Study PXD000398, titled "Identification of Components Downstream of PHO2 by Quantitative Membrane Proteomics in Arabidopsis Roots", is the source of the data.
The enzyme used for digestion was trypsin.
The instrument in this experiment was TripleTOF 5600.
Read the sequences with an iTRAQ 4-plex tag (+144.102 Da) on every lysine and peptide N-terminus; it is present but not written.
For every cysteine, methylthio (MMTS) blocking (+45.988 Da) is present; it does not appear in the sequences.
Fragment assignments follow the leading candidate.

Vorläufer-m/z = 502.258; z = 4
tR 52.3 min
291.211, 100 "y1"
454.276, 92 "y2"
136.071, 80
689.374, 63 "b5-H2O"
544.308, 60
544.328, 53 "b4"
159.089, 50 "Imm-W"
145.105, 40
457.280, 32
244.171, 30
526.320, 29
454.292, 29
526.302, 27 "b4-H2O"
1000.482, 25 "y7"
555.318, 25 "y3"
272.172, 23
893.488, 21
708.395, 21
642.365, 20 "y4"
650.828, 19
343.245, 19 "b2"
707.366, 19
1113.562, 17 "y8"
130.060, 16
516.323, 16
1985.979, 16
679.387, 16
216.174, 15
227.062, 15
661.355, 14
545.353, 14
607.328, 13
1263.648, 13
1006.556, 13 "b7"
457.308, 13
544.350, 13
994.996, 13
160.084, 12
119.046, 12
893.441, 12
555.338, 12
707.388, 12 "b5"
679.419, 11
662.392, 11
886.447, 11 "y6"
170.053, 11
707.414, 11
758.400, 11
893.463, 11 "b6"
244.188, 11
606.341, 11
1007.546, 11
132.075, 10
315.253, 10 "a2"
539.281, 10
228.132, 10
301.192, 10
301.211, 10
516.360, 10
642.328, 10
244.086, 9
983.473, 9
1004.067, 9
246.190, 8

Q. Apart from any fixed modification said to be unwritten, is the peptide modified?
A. No reportable modification.

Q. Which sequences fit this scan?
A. VVNSYWLNEDSTYK
Estimated confidence: 99%

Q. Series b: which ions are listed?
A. b2, b4, b5, b6 and b7.

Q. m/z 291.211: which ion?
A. m/z 291.211 = y1; the last residue (K), charge 1+.

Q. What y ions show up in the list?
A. y1, y2, y3, y4, y6, y7 and y8.

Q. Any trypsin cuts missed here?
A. Missed cleavages: none.